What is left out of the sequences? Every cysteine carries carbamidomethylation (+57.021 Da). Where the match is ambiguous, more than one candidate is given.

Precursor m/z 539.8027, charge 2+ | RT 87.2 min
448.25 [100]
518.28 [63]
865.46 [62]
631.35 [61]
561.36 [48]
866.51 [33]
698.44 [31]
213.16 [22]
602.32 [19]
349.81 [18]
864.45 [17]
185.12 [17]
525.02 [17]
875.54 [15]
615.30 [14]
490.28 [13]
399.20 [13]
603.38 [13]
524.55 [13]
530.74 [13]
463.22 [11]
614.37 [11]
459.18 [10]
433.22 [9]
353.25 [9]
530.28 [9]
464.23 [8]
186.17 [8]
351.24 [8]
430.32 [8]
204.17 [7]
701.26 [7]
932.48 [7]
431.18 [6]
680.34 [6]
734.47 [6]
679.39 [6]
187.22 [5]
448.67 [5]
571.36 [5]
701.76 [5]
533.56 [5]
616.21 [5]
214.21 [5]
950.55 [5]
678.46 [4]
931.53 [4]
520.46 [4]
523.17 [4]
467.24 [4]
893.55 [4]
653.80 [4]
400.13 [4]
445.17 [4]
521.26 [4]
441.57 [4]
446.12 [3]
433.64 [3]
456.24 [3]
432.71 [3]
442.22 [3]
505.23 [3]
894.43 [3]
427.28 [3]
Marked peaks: 204.17: y(2) | 349.81: y(6)^2 | 351.24: y(3) | 353.25: a(4) | 399.20: y(7)^2 | 430.32: y(4)-18 | 448.25: y(4) | 490.28: a(5) | 518.28: b(5) | 530.74: p-18^2 | 561.36: y(5) | 614.37: b(6)-17 | 631.35: b(6) | 698.44: y(6) | 875.54: b(8) | 893.55: y(8)-17 | 894.43: y(8)-17 M+1 | 932.48: b(9) | 950.55: y(9)-17
Likeliest peptide: (pyro)-QGIVHIPFGK
Match confidence: 99%
Runners-up: none in contention
Mods: cyclisation to pyroglutamate on the N-terminus
Elemental formula: C52H79N13O12
Theoretical neutral mass: 1077.5971 Da
Precursor mass error: -5.8 ppm
Intensity explained: 51%
Bond coverage: 7 of 9
Protein match: Ribosomal protein (AB1Y20_022200, A0AB34JFN0)
Taxon: Prymnesium parvum
Measured neutral mass: 1077.591 Da
Order taken from the database: Q1-I3

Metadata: This sample is of Prymnesium parvum origin. The sample: strain: 12B1; material: lyophilized cell pellet; extract: tryptic peptides (urea/SDS lysate). Enzyme used for proteolysis: trypsin. MS/MS on Orbitrap Fusion, fragmentation by CID. Fragments were measured at unit resolution, so match them within 0.5 m/z.